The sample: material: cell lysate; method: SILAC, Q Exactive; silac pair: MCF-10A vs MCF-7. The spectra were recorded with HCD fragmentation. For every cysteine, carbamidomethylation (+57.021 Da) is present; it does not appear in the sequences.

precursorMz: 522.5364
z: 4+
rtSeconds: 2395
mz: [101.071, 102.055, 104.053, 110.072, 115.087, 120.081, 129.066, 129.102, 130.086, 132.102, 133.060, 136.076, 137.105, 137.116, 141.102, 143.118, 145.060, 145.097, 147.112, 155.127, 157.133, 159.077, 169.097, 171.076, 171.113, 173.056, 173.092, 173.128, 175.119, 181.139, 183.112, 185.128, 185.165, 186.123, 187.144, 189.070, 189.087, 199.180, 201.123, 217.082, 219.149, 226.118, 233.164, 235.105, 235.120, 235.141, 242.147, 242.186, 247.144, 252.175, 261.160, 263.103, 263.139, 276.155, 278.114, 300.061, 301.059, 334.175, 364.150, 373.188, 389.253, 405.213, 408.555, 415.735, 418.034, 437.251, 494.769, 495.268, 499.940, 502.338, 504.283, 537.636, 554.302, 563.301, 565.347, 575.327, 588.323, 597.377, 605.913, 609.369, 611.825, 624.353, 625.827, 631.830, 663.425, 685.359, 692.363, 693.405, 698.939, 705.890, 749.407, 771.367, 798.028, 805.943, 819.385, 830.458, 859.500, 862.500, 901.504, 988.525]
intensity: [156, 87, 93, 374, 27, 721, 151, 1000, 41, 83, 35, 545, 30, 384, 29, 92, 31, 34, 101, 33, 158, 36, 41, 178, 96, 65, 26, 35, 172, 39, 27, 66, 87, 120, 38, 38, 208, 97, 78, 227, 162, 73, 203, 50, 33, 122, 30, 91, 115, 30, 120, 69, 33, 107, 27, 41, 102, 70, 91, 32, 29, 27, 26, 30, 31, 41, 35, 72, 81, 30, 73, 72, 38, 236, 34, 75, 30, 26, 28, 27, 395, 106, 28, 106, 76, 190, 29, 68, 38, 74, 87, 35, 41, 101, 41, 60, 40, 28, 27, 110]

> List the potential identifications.
TDFILKFPHSAHQKYVR, 99%

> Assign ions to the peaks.
y1 +R 175.119
y3 +YV 437.251
y4 +K 565.347
y5 +Q 693.405
y6 +H 830.458
y6²⁺ 415.735
y7 +A 901.504
y8 +S 988.525
y8²⁺ 494.769
y9²⁺ +H 563.301
y10²⁺ +P 611.825
y11²⁺ +F 685.359
y12²⁺ +K 749.407
y12³⁺ 499.940
y13²⁺ +L 805.943
y13³⁺ 537.636
y14²⁺ +I 862.500
y14³⁺ 575.327
y15³⁺ +F 624.353
b2 +TD 217.082
b3 +F 364.150
a2 189.087
internal SA 159.077
internal FI-CO 233.164
internal PH 235.120
internal LK 242.186
internal FI 261.160
internal DF 263.103
internal YV 263.139
internal LKF 389.253
internal FILK 502.338
Q immonium 101.071
H immonium 110.072
F immonium 120.081
Y immonium 136.076

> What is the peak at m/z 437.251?
The peak at m/z 437.251 is y3: the last 3 residues (YVR), charge 1+.